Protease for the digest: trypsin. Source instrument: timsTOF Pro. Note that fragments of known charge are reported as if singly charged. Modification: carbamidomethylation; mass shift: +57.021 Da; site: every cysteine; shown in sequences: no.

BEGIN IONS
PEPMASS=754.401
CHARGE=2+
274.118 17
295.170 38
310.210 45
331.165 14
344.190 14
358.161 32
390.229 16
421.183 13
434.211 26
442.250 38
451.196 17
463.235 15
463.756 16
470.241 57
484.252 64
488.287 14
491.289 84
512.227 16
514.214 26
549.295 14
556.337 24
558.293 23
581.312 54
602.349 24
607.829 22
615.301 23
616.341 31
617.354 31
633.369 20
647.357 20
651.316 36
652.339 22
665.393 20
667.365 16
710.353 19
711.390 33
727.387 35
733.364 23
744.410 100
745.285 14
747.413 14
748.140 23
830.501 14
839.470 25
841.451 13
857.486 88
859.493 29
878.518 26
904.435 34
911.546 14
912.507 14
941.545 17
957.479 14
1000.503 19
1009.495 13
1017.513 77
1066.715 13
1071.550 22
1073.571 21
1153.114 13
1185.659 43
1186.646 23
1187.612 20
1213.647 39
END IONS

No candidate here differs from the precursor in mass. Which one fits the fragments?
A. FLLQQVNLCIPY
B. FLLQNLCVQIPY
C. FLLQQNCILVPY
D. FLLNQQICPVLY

(D)
Totals of matched b and y ions: 0 for A, 1 for B, 4 for C and 9 for D.

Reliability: 99%
Annotation: 295.170 y2+ | 310.210 int. PVL | 470.241 int. ICPV | 484.252 int. LNQQ | 488.287 b4+ | 491.289 y4+ | 616.341 b5+ | 651.316 y5+ | 727.387 b6-NH3+ | 744.410 b6+ | 839.470 b7-H2O+ | 857.486 b7+ | 1000.503 b8-NH3+ | 1017.513 b8+ | 1213.647 b10+